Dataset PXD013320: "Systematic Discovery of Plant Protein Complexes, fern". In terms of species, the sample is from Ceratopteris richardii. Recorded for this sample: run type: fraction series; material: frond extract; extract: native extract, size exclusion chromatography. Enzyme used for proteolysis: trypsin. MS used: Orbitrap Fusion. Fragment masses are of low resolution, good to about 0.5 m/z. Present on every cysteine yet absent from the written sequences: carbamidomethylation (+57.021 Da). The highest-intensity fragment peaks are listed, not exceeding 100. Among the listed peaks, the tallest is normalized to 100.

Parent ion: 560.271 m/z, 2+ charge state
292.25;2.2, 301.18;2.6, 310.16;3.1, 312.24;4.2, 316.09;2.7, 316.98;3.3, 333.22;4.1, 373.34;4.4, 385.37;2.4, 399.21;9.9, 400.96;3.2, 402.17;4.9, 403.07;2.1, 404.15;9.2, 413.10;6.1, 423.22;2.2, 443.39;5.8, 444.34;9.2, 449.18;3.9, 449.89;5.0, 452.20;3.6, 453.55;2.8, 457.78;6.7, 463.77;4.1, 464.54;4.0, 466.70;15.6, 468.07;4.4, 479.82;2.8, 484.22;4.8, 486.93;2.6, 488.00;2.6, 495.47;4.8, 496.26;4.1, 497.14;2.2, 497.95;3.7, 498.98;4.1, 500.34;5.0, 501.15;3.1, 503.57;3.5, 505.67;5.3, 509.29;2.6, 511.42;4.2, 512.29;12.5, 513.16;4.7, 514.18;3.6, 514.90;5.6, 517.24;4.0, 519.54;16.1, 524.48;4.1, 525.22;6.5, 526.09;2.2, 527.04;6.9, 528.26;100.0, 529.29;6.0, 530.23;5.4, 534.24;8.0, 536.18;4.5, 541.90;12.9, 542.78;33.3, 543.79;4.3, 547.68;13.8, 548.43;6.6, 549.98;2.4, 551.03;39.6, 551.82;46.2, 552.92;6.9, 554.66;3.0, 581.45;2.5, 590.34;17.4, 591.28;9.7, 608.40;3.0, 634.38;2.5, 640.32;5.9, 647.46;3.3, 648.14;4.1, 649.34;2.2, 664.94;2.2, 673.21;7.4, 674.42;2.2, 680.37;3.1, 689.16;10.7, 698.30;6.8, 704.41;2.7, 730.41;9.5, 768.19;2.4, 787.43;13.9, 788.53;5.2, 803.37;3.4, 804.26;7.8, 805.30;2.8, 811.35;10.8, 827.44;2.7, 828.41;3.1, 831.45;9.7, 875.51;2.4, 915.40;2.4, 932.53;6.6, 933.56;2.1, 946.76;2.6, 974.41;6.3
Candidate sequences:
  M[+15.9949]GQFQLSHR | almost certain, 99%
PTMs: oxidation on M1; Calculated monoisotopic mass: 1118.5291 Da; Explained intensity: 17%; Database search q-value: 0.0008; Organism: Ceratopteris richardii; Residues the ladder does not order: M1-Q3, H8-R9
Marked peaks: 312.24 [y2], 316.09 [b3-NH3], 333.22 [b3], 399.21 [y3], 512.29 [y4], 513.16 [y4 isotope], 551.03 [precursor-H2O^2+], 590.34 [b5-H2O], 640.32 [y5], 787.43 [y6], 788.53 [y6 isotope]